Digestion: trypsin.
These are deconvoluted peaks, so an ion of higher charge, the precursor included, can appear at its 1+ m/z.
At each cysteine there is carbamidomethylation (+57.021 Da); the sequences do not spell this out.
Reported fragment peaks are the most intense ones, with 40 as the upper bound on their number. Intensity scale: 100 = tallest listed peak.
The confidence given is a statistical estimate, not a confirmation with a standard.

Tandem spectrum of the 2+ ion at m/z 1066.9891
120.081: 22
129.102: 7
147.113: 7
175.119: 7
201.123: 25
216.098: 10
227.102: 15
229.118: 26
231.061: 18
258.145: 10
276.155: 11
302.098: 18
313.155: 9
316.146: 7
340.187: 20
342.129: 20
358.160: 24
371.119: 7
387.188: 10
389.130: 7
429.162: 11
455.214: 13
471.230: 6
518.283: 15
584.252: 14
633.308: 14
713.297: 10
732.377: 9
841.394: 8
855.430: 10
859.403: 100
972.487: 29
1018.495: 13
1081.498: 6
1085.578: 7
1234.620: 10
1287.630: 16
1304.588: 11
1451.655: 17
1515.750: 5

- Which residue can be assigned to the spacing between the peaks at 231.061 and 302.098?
  Delta = 71.037; match: alanine (A) (residue mass 71.037).

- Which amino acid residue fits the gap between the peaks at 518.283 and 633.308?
  Gap: 115.025 | Match: aspartate (D) | Residue mass: 115.027

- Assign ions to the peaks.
  147.113 y1+; 276.155 y2+; 518.283 y4+; 633.308 y5+; 859.403 y7+; 972.487 y8+; 1085.578 y9+; 1287.630 y11+; 1515.750 y13+; 231.061 b2+; 302.098 b3+; 389.130 b4+; 129.102 y1-H2O+; 258.145 y2-H2O+; 387.188 y3-H2O+; 841.394 y7-H2O+; 371.119 b4-H2O+; 201.123 int LS; 216.098 int SQ; 227.102 int PE; 229.118 int DL; 316.146 int DLS; 340.187 int LPE; 342.129 int PED; 358.160 int EDL; 455.214 int LPED; 584.252 int PEDLE; 713.297 int PEDLEE

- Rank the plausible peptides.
  1. DN(deam)ASQTDLSDILPEDLEEK, probability 95%

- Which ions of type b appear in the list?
  b2, b3 and b4.

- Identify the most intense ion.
  The m/z 859.403 peak is y7+, meaning the last 7 residues (PEDLEEK), charge 1+.